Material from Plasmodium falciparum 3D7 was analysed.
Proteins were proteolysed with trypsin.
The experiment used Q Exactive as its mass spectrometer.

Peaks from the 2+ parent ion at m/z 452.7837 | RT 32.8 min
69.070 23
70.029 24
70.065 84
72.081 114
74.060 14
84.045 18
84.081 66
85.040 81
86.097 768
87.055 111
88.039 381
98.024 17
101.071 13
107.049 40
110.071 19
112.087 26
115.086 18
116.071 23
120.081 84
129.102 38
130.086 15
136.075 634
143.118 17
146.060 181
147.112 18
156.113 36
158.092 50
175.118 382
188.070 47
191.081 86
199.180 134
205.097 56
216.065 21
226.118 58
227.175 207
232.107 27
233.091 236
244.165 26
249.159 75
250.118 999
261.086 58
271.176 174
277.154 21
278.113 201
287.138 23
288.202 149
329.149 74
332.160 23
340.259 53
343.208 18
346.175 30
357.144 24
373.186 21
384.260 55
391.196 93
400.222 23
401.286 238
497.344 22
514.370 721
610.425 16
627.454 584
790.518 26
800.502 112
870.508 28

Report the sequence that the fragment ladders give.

The neutral mass of the precursor (m/z 452.7837, 2+) is 903.553 Da.

The y series is read from the C-terminus and starts from water plus a proton (19.018):
y1 175.118: +156.100 = R
y2 288.202: +113.084 = L/I
y3 401.286: +113.084 = L/I
y4 514.370: +113.084 = L/I
y5 627.454: +113.084 = L/I
y6 790.518: +163.064 = Y
Remaining mass between the last y ion and MH+: 114.04 = N

From a start of one proton (1.007), the b ions read from the N-terminal end:
b2 278.113: +277.106 = a gap that could be N + Y
b3 391.196: +113.083 = L/I

For the matched peptide, NYILILR, the calculated mass is 903.554 Da. The steps do not tell L from I, so the letters chosen there are not shown by the ladders.

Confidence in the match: 99%
Labelled peaks: 86.097 is imm. L/I; 87.055 is a(1); 112.087 is imm. R-NH3; 136.075 is imm. Y; 158.092 is y(1)-NH3; 175.118 is y(1); 199.180 is IL-CO internal; 227.175 is IL internal; 249.159 is YI-CO internal; 250.118 is a(2); 261.086 is b(2)-NH3; 271.176 is y(2)-NH3; 277.154 is YI internal; 278.113 is b(2); 288.202 is y(2); 340.259 is ILI internal; 373.186 is b(3)-H2O; 384.260 is y(3)-NH3; 391.196 is b(3); 401.286 is y(3); 497.344 is y(4)-NH3; 514.370 is y(4); 610.425 is y(5)-NH3; 627.454 is y(5); 790.518 is y(6)